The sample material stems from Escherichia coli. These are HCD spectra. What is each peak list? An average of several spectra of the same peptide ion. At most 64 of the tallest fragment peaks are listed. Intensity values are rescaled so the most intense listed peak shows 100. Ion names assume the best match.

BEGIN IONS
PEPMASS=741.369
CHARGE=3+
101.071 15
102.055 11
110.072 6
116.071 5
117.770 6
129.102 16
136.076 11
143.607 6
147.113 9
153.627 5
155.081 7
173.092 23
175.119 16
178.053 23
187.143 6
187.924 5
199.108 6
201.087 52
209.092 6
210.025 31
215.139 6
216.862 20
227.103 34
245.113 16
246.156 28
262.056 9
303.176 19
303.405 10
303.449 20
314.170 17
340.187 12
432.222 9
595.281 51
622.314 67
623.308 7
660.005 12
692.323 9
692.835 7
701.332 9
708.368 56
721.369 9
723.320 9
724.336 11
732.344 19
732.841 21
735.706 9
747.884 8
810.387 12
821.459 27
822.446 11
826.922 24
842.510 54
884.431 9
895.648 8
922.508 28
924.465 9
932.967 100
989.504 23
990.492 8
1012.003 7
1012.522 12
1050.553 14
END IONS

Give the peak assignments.
y1 175.119, y2 303.176, y3 432.222, y4 595.281, y5 708.368, y6 821.459, y7 922.508, y8 1050.553, b2 201.087, b3 314.170, b12(2+) 701.332, b7-H2O 810.387, b12-H2O(2+) 692.323, b12-NH3(2+) 692.835, a2 173.092, precursor-NH3(3+) 735.706, imm. Q 101.071, imm. E 102.055, imm. Y 136.076

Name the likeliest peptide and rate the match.
1. AELEEKQSEQQTLLYEQR 99%

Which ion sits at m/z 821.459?
The peak at m/z 821.459 is assigned to y6, which represents the last 6 residues (LLYEQR), charge 1+.

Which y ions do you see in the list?
y1, y2, y3, y4, y5, y6, y7 and y8.

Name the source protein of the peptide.
Murein hydrolase activator EnvC (envC, P37690), residues 178 to 195.